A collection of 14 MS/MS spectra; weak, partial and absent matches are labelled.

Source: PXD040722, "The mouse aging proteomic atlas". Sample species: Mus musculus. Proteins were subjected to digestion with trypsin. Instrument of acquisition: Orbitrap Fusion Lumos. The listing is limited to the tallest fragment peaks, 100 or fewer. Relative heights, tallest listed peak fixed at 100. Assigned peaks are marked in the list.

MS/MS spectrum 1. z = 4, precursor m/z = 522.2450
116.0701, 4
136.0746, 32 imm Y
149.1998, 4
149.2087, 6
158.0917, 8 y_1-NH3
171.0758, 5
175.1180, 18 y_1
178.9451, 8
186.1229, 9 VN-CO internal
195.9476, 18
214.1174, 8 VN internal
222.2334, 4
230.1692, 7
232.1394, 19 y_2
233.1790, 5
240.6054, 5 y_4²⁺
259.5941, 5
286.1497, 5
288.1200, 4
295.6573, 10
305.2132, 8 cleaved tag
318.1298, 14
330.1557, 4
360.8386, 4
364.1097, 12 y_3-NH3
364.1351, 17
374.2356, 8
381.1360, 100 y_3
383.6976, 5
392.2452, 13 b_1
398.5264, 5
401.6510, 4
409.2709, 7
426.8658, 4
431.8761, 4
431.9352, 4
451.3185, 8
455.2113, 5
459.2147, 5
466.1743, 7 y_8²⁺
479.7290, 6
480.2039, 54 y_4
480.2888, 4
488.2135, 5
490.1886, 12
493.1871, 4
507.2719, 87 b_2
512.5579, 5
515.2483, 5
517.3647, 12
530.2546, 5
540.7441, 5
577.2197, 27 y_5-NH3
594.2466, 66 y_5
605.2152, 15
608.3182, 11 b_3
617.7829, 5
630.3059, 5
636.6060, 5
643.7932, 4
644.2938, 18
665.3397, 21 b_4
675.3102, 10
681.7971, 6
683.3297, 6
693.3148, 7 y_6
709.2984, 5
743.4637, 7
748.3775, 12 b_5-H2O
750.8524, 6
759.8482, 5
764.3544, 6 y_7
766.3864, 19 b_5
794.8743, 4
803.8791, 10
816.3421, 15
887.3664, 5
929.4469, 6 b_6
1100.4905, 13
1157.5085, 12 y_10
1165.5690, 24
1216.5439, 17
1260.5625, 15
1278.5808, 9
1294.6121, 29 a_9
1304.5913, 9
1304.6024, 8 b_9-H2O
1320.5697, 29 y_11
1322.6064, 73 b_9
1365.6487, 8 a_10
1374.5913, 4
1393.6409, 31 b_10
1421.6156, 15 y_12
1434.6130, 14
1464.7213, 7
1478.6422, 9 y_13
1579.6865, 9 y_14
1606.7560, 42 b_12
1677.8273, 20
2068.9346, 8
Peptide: (tmtpro)-SDTGTYIIEAVNVC(mmts)GR + a calcium ion in place of two protons (+37.947 Da) (site open) [possible, 40%]; something unlisted [possible, 60%]

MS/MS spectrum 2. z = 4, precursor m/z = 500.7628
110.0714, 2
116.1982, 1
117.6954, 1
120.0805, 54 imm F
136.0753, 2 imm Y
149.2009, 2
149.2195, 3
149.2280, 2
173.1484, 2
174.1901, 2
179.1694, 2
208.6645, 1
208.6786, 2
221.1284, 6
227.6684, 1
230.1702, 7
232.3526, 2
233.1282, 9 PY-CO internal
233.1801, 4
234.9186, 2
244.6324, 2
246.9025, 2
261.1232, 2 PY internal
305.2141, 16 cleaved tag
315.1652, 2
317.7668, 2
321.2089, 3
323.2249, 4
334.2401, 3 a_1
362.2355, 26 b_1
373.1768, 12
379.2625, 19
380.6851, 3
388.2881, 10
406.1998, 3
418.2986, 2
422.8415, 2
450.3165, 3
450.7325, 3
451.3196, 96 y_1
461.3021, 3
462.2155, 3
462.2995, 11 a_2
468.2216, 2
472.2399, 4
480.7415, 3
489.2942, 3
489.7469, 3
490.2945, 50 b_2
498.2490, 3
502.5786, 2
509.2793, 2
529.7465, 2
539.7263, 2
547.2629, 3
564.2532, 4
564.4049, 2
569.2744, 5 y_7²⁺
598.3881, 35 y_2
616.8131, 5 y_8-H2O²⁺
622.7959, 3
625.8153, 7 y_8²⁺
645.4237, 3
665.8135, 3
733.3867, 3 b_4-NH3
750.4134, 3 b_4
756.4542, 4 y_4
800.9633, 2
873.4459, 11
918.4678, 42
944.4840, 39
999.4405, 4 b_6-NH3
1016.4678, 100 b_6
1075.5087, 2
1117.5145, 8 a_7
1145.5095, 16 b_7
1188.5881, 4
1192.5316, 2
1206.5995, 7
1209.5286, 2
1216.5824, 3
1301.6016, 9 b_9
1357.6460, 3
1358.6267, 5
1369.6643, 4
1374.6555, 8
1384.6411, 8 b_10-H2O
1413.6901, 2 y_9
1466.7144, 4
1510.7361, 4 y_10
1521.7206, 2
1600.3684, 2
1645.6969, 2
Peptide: (tmtpro)-GQPYIDEVGTFK(tmtpro) with a calcium ion in place of two protons (+37.947 Da) (unlocalised) [probable, 90%]
Organism: Mus musculus

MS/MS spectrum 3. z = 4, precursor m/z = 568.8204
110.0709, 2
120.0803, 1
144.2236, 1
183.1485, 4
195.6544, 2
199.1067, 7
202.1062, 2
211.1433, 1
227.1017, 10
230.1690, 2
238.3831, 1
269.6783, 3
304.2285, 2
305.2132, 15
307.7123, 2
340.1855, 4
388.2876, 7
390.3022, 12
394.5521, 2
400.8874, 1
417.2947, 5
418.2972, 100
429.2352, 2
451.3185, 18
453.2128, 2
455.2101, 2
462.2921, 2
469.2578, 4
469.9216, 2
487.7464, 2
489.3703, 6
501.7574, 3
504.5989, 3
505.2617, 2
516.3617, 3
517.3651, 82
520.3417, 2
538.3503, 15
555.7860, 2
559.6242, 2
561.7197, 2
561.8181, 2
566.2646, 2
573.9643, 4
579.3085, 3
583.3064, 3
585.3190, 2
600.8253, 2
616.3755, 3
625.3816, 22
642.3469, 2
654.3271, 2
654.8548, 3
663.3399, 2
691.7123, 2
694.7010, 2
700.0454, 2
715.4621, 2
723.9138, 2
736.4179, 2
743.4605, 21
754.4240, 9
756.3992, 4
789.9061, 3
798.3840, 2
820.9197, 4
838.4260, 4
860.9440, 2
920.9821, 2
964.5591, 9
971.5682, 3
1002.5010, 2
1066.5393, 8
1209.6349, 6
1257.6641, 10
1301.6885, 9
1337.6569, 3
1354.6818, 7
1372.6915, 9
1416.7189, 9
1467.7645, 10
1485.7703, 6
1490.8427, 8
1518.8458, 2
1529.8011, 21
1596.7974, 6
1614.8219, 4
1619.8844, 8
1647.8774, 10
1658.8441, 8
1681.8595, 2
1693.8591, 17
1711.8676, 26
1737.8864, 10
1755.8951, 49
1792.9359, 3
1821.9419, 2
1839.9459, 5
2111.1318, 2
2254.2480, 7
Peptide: unknown

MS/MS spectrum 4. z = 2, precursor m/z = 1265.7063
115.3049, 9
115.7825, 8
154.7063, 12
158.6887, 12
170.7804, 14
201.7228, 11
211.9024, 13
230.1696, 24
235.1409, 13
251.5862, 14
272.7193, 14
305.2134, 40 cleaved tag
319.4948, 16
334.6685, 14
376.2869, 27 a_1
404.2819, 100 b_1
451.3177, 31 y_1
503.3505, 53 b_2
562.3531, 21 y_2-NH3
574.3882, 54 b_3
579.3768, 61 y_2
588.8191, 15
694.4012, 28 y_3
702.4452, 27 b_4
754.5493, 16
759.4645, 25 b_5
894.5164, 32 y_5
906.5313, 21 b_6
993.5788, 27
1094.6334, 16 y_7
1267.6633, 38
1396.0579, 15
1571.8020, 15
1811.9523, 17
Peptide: (tmtpro)-VVAQGFSSAN(deam)GITVSLDQK(tmtpro) [probable, 90%]
Modified residues: a TMTpro tag on the N-terminus, deamidation on N10 and a TMTpro tag on K19
Molecular formula: C99[13C]14H186N24[15N]4O36
Intensity explained: 63%
Organism: Mus musculus

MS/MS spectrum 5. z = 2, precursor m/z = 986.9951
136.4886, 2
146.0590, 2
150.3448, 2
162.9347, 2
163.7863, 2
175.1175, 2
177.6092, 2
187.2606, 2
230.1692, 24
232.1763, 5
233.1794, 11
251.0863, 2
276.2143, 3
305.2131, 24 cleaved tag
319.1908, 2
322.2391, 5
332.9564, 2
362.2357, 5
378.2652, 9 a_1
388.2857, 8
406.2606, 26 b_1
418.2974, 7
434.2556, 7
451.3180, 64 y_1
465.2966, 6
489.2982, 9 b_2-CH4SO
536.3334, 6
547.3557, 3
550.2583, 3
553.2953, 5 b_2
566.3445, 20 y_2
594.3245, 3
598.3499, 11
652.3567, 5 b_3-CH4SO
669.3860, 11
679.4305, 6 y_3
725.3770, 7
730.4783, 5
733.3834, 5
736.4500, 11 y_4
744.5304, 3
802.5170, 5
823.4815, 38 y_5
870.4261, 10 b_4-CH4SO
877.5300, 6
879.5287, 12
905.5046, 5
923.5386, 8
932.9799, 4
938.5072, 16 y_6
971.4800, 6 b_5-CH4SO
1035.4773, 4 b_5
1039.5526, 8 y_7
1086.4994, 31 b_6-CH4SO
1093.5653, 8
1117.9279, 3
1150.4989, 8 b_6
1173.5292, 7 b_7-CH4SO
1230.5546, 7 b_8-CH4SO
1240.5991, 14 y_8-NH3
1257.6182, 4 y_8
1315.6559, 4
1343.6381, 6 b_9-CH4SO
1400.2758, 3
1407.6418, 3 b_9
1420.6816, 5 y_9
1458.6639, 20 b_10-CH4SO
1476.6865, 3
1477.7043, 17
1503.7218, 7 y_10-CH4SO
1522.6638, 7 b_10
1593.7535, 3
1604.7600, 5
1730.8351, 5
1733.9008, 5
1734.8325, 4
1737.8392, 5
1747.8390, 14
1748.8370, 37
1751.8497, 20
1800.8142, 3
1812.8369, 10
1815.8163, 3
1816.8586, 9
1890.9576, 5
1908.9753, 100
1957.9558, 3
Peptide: (tmtpro)-TM(ox)YW(diox)TDSGLDK(tmtpro) [probable, 90%]
Modified residues: a TMTpro tag on the N-terminus, oxidation on M2, dioxidation on W4 and a TMTpro tag on K11
Molecular formula: C74[13C]14H135N15[15N]4O29S
Intensity explained: 44%
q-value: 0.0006

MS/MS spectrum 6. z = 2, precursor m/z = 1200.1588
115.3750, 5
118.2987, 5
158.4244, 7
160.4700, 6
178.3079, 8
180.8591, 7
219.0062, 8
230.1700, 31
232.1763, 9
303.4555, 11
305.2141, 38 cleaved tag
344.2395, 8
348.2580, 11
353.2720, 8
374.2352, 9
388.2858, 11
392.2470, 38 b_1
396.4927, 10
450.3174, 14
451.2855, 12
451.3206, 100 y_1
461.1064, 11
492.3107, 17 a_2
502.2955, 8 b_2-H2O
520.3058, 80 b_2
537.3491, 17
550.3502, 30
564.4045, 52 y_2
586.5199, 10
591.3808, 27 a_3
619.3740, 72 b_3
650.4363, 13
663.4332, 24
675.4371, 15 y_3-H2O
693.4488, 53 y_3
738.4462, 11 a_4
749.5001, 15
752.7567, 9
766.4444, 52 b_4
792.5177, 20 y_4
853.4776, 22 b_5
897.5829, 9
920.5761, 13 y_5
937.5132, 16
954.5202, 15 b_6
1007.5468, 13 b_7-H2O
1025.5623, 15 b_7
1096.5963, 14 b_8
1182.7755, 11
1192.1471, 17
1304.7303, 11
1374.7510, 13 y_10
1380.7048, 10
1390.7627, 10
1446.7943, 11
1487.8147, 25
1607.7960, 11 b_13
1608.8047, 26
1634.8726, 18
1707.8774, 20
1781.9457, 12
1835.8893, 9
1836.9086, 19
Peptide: (tmtpro)-SQVFSTAAD(-h2o)GQTQVEIK(tmtpro) [possible, 55%]; (tmtpro)-SQVFSTAADGQT(-h2o)QVEIK(tmtpro) [unlikely, 30%]; something unlisted [unlikely, 15%]
The peaks do not settle the modification site.
Organism: Mus musculus

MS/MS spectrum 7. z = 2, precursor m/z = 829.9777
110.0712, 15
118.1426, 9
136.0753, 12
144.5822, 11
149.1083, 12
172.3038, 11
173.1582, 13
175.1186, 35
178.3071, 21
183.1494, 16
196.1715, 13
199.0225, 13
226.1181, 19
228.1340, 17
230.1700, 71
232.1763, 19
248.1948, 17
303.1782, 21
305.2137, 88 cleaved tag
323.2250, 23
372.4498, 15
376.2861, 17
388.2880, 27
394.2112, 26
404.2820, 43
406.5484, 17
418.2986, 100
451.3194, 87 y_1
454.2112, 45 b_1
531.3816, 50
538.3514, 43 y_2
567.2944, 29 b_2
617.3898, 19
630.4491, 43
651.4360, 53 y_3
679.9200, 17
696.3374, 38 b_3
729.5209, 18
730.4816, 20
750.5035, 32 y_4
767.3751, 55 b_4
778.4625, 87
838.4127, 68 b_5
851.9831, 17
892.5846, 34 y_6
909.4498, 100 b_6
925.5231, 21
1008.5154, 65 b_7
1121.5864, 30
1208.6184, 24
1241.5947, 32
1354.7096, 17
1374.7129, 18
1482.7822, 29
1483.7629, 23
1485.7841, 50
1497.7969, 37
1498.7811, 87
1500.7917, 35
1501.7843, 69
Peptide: [+304.2071]-C[+45.9877]LEAAAVLSK[+304.2071] [probable, 90%]
Organism: Mus musculus

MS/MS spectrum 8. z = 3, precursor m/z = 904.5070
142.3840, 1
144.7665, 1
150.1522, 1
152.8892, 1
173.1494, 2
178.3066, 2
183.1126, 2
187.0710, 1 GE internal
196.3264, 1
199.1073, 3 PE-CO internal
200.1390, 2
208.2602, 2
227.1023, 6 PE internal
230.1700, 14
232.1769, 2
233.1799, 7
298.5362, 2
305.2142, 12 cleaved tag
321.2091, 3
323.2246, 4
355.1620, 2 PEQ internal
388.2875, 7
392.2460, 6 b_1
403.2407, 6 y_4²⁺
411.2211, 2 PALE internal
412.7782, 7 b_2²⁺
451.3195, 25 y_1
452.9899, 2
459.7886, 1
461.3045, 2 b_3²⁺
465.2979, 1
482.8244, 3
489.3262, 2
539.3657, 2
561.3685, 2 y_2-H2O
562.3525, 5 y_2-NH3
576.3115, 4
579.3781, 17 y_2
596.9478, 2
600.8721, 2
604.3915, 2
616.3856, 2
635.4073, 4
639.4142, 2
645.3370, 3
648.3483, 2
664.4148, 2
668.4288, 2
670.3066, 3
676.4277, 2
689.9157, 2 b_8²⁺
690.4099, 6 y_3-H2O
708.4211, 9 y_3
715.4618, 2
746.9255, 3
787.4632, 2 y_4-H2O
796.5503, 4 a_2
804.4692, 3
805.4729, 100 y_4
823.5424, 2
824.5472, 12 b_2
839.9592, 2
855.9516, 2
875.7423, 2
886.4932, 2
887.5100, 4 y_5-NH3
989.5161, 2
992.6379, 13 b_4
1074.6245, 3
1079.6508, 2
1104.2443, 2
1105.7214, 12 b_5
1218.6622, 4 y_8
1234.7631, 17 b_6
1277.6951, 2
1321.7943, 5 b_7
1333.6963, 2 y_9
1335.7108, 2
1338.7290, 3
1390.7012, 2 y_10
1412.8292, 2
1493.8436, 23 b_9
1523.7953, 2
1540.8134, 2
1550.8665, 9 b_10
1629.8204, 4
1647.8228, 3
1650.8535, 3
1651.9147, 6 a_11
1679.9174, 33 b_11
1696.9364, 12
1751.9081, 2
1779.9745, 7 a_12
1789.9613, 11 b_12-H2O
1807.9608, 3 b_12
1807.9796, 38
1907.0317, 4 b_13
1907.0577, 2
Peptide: (tmtpro)-SK(tmtpro)PALESGDGEQVPEQK(tmtpro) [confident, 99%]
Modified residues: a TMTpro tag on the N-terminus, a TMTpro tag on K2 and a TMTpro tag on K17
Molecular formula: C99[13C]21H198N24[15N]6O39
Intensity explained: 66%
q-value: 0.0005
Organism: Mus musculus
Cleavage: one end was not made by the enzyme

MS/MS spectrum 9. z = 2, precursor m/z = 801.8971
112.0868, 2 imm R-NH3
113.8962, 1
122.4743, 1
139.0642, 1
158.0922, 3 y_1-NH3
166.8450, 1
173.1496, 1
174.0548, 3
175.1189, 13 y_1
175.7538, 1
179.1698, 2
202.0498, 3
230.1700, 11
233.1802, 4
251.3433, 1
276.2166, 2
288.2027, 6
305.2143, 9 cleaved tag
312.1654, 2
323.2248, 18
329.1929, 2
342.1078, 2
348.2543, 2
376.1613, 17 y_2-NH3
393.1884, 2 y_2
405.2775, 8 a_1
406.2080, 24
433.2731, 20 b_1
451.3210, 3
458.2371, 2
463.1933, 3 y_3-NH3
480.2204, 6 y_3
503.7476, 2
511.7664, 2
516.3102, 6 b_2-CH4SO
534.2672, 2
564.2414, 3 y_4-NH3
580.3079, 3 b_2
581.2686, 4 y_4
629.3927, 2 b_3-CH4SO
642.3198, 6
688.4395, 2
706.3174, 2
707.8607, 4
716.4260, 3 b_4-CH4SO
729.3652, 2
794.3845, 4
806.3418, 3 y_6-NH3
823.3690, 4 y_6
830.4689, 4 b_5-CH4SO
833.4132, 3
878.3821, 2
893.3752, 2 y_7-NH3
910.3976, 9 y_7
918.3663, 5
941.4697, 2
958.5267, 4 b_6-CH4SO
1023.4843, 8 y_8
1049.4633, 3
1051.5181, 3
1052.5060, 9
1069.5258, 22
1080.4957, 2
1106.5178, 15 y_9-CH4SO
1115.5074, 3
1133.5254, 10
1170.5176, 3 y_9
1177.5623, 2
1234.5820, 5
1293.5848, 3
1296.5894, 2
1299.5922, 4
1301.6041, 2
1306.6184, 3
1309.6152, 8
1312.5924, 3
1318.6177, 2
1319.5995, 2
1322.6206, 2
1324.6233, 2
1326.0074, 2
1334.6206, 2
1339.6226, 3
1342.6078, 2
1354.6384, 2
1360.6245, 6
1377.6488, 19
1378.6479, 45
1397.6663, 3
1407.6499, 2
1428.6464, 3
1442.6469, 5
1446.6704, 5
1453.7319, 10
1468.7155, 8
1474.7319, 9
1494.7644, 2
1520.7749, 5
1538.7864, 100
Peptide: (tmtpro)-QM(ox)LSNQTSW(diox)R [probable, 90%]
Modified residues: a TMTpro tag on the N-terminus, oxidation on M2 and dioxidation on W9
Molecular formula: C60[13C]7H108N18[15N]2O23S
Intensity explained: 26%
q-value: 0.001
Organism: Mus musculus

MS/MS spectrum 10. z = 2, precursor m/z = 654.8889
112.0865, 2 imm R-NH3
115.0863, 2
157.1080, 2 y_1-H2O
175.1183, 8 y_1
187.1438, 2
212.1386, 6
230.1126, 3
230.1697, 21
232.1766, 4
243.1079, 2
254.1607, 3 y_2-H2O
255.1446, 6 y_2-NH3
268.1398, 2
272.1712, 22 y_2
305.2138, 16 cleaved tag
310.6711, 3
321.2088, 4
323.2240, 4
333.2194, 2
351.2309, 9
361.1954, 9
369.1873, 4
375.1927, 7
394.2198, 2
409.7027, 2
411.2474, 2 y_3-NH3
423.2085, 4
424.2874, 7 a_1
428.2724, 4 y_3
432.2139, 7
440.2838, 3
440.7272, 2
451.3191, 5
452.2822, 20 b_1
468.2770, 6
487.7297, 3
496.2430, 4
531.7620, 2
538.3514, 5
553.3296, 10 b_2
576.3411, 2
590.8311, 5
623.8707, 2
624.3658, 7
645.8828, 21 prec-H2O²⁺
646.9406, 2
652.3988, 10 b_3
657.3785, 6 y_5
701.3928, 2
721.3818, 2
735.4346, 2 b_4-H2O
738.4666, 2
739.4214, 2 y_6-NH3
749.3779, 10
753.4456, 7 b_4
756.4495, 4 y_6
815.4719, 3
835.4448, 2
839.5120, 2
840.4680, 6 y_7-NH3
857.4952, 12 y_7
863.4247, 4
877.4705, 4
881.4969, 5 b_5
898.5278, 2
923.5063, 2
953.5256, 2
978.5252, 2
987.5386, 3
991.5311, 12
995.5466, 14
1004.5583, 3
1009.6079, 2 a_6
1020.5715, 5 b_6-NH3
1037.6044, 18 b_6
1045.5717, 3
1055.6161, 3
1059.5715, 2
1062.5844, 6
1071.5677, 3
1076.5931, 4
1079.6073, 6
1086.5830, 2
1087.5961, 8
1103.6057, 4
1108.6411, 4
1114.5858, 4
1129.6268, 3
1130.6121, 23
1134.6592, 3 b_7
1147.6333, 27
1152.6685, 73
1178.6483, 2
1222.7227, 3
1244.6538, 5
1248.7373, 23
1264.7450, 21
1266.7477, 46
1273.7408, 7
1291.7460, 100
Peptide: (tmtpro)-FTVTQRPR [confident, 99%]
Modified residues: a TMTpro tag on the N-terminus
Molecular formula: C52[13C]7H98N16[15N]2O15
Intensity explained: 26%
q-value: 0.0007
Organism: Mus musculus

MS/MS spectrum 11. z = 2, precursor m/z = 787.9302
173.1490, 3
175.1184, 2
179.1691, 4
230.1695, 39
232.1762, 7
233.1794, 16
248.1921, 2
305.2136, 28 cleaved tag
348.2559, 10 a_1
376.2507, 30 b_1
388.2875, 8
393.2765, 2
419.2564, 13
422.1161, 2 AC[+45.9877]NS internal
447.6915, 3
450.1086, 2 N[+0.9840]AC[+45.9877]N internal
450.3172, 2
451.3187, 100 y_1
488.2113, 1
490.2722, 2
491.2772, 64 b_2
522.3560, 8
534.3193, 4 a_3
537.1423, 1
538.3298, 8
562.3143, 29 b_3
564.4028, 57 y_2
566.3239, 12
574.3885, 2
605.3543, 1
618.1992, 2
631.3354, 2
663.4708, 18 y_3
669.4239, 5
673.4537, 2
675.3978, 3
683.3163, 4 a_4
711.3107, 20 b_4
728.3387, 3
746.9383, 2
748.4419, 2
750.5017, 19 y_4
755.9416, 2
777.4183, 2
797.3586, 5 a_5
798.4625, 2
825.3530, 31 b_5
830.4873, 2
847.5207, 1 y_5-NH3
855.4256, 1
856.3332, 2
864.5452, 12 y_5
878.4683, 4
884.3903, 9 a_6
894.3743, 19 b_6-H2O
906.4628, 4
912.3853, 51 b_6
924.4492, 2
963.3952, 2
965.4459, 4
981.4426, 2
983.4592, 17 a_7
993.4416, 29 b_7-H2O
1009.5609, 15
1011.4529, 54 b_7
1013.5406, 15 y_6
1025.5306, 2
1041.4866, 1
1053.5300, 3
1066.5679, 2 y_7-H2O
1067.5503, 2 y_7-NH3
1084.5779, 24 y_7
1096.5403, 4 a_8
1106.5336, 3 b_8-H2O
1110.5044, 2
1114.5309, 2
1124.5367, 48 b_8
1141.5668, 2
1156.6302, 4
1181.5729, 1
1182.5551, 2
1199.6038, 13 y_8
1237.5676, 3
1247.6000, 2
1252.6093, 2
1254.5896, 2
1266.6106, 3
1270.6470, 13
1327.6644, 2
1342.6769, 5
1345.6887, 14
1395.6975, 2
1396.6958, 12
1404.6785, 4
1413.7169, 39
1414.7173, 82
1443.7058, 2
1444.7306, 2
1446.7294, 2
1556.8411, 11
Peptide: [+304.2071]-AN[+0.9840]AC[+45.9877]NSVIK[+304.2071] [probable, 90%]
Organism: Mus musculus

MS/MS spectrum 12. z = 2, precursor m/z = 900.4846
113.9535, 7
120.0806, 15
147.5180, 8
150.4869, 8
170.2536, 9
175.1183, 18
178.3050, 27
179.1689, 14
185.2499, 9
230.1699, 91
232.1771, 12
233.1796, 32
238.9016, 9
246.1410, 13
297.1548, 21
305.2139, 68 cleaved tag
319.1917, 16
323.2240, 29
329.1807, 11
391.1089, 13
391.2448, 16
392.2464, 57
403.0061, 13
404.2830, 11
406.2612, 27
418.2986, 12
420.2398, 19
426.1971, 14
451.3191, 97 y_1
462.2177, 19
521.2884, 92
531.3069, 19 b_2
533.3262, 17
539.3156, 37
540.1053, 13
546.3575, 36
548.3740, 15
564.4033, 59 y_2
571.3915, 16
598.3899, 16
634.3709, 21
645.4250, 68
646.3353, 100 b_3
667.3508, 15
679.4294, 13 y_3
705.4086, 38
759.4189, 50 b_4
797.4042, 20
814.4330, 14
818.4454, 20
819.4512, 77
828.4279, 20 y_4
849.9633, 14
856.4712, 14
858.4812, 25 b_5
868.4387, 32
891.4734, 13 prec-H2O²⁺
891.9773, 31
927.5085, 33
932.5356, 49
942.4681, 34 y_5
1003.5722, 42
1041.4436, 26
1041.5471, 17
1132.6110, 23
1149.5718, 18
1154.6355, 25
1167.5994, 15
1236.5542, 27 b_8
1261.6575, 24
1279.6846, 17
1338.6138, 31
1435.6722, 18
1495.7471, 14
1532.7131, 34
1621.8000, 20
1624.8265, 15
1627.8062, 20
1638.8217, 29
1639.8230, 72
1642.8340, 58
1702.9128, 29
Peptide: [+304.2071]-PEDIVNC[+45.9877]DLK[+304.2071] [probable, 90%]
Organism: Mus musculus

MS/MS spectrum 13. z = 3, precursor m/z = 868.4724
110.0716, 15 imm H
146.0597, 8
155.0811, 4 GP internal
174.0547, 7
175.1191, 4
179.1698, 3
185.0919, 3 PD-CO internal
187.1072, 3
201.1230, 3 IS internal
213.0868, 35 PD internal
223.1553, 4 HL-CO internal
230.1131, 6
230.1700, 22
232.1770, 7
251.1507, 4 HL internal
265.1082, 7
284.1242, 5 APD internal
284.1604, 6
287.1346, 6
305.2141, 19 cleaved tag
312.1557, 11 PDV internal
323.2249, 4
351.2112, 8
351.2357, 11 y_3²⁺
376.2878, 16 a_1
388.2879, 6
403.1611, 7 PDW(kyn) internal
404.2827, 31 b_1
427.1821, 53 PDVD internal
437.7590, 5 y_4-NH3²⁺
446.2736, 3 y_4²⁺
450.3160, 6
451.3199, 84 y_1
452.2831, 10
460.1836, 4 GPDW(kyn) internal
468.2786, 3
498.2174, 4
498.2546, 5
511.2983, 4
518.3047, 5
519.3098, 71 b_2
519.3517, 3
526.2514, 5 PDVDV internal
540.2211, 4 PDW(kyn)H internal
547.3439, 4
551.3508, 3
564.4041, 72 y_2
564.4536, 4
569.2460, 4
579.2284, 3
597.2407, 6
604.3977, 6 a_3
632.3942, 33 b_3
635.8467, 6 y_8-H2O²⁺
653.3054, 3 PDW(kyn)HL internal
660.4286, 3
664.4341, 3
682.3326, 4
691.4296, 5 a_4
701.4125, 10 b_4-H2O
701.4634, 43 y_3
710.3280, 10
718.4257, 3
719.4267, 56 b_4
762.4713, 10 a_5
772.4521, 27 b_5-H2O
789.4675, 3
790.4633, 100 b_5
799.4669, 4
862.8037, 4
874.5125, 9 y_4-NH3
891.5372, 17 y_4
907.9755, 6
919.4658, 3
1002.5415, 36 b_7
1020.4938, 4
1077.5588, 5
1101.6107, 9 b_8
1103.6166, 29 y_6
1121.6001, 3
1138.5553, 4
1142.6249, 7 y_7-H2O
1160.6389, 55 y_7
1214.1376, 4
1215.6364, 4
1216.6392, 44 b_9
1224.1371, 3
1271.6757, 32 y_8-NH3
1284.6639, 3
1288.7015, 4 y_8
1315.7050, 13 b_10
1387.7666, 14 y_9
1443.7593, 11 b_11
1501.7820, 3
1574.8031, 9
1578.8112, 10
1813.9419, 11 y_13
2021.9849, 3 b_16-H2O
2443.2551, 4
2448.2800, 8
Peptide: (tmtpro)-VDISAPDVDVQGPDW(kyn)HLK(tmtpro) [probable, 90%]
Modified residues: a TMTpro tag on the N-terminus, oxidation to kynurenine on W15 and a TMTpro tag on K18
Molecular formula: C104[13C]14H185N25[15N]4O36
Intensity explained: 80%
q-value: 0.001
Organism: Mus musculus

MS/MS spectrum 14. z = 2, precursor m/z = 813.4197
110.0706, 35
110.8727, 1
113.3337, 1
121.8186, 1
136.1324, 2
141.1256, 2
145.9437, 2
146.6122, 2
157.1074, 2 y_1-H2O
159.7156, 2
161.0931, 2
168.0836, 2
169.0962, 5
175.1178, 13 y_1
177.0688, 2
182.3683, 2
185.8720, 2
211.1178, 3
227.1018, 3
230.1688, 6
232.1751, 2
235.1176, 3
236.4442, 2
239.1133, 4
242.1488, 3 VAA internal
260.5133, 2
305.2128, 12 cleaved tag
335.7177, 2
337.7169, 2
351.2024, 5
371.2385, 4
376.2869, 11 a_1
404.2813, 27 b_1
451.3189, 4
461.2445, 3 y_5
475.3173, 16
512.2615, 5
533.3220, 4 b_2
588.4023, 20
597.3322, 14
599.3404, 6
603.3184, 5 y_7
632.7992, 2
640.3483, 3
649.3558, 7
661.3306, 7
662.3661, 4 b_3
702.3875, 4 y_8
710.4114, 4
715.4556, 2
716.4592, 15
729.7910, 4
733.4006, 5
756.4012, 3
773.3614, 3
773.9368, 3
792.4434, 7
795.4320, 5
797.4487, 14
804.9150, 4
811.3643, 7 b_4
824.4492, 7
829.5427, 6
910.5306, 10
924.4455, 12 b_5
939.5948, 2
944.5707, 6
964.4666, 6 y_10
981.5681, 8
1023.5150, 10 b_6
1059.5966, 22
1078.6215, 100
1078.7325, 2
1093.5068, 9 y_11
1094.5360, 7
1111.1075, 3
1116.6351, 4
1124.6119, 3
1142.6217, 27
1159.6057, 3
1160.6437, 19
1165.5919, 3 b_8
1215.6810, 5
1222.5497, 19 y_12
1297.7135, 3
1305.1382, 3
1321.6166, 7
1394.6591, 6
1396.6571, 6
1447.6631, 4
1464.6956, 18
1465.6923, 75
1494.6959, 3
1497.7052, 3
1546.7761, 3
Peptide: [+304.2071]-VEEC[+45.9877]LVAAAGGTR [probable, 90%]
Organism: Mus musculus